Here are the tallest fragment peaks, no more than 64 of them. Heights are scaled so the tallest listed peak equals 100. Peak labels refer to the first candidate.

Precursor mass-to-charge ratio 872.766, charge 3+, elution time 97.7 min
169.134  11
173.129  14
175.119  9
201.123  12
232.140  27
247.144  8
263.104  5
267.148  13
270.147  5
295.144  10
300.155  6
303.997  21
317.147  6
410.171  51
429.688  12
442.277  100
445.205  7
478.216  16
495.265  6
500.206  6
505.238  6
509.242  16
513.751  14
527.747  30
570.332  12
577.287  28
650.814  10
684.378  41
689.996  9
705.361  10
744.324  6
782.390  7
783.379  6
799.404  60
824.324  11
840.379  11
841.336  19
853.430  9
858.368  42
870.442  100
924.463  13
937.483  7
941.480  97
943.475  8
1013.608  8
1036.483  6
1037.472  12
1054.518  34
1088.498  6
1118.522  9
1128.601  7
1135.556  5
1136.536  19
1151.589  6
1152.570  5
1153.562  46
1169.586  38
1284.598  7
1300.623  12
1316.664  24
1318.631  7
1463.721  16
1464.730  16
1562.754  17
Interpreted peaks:
- y1, 175.119
- y2, 232.140
- internal VF, 247.144
- internal FD, 263.104
- internal FF-28, 267.148
- internal FF, 295.144
- internal DIA, 300.155
- b4, 317.147
- internal FFD, 410.171
- y4, 442.277
- b5, 445.205
- internal VFFD, 509.242
- y5, 570.332
- y6, 684.378
- internal PVVFFD, 705.361
- b8, 744.324
- y7-17, 782.390
- y7, 799.404
- b9-17, 841.336
- y8-17, 853.430
- b9, 858.368
- y8, 870.442
- y9-17, 924.463
- y9, 941.480
- b11-18, 1036.483
- b11-17, 1037.472
- b12-18, 1135.556
- b12-17, 1136.536
- y11-18, 1151.589
- y11-17, 1152.570
- b12, 1153.562
- y11, 1169.586
- b13, 1300.623
- y12, 1316.664
- y13, 1463.721
- y13 isotope, 1464.730
Sequence: STGAQANNNPVVFFDIAADNQPLGR (confidence 99%)
Matched intensity: 72% | Cleavages seen: 15 of 24 | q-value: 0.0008 | Organism: Danio rerio | Neutral mass: 2615.276 Da | Termini: one end was not made by the enzyme | Residues whose order the peaks leave open: S1-A4, A6-N8, P10-V12, D15-I16, P22-L23

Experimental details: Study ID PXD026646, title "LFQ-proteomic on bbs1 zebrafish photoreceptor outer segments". Sample source (organism): Danio rerio. Recorded for this sample: material: photoreceptor outer segments (retina); genotype: wild type sibling; time: adult, 5 months; extract: sucrose gradient enriched outer segments. The digesting enzyme was trypsin. Tandem mass spectra were obtained on Q Exactive HF by means of HCD fragmentation.